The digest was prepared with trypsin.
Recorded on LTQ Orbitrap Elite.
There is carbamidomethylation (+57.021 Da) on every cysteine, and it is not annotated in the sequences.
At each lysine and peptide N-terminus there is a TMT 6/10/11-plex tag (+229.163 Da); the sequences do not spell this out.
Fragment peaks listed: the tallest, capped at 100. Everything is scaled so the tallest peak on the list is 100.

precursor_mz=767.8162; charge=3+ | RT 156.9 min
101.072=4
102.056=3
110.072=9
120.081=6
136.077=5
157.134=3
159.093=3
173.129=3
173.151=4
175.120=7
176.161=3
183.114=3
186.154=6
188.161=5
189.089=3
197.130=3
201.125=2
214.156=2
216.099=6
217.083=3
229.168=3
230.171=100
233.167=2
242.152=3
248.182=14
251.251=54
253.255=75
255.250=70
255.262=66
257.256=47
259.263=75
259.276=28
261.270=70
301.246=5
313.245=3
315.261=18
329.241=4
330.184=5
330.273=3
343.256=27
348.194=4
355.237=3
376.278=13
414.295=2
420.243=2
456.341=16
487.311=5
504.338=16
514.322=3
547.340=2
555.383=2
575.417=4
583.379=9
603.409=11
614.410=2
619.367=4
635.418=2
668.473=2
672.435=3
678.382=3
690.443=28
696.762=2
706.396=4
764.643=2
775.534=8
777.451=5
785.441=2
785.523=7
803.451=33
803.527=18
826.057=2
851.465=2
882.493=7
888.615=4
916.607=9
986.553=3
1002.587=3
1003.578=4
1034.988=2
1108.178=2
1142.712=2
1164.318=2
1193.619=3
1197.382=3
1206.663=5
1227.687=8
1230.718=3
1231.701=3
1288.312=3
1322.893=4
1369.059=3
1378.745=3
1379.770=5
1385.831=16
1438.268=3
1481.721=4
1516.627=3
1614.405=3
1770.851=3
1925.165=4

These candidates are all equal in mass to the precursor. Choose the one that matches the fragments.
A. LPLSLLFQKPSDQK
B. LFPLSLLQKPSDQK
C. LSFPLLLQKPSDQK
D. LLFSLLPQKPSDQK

D: LLFSLLPQKPSDQK.

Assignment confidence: 99%
Peak assignments: [(101.072, "Q immonium"), (120.081, "F immonium"), (230.171, "whole tag"), (315.261, "a1+"), (330.184, "int(LFS-H2O)"), (343.256, "b1+"), (348.194, "int(LFS)"), (376.278, "y1+"), (456.341, "b2+"), (487.311, "y2-NH3+"), (504.338, "y2+"), (575.417, "a3+"), (583.379, "int(PQK)"), (603.409, "b3+"), (619.367, "y3+"), (672.435, "b4-H2O+"), (690.443, "b4+"), (706.396, "y4+"), (775.534, "a5+"), (785.441, "y5-H2O+"), (785.523, "b5-H2O+"), (803.451, "y5+"), (803.527, "b5+"), (882.493, "int(PQKPSD)"), (888.615, "a6+"), (916.607, "b6+"), (1385.831, "y8+")]